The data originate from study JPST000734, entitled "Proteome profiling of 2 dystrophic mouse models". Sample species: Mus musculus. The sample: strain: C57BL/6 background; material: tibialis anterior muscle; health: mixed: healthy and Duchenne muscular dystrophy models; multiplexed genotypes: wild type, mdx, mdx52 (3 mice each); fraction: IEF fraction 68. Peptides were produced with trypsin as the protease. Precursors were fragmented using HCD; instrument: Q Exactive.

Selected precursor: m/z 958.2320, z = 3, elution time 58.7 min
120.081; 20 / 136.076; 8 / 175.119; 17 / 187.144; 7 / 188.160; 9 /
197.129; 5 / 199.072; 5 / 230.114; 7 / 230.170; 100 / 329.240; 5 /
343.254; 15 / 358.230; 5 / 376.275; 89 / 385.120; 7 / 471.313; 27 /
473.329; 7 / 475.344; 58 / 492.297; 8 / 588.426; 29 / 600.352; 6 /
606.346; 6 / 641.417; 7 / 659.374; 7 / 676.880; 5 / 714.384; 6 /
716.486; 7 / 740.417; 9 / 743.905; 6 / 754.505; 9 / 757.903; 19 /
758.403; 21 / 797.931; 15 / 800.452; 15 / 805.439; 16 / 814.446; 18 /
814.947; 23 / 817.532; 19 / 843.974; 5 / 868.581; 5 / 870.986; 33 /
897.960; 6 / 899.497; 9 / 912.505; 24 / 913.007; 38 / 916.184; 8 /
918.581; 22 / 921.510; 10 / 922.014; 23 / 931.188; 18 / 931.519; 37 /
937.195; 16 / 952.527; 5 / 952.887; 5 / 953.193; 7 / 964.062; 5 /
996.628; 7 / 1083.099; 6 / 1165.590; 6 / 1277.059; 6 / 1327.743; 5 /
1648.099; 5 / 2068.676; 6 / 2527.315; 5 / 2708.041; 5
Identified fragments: 230.11 = int(TQ) | 230.17 = cleaved tag | 343.25 = b1 | 376.28 = y1 | 471.31 = b2 | 475.34 = y2 | 492.30 = b6^2 | 588.43 = y3 | 600.35 = b3 | 606.35 = b8^2 | 714.38 = b10^2 | 716.49 = y4 | 757.90 = b11^2 | 758.40 = b11^2 13C | 805.44 = b12-H2O^2 | 814.45 = b12^2 | 814.95 = b12^2 13C | 817.53 = y5 | 870.99 = b13^2 | 912.51 = b14-H2O^2 | 913.01 = b14-H2O^2 13C | 918.58 = y6 | 921.51 = b14^2
Rank 1: (tmt)-LQELNRVESESLLTLTTQLVK(tmt), probability 99%
Formula: C121[13C]8H224N30[15N]2O40; Calculated mass: 2871.6687 Da; Precursor mass error: +1.9 ppm; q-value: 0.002; Neutral mass: 2871.674 Da; Order not shown by the fragments: L4-R6, V7-E8, S9-E10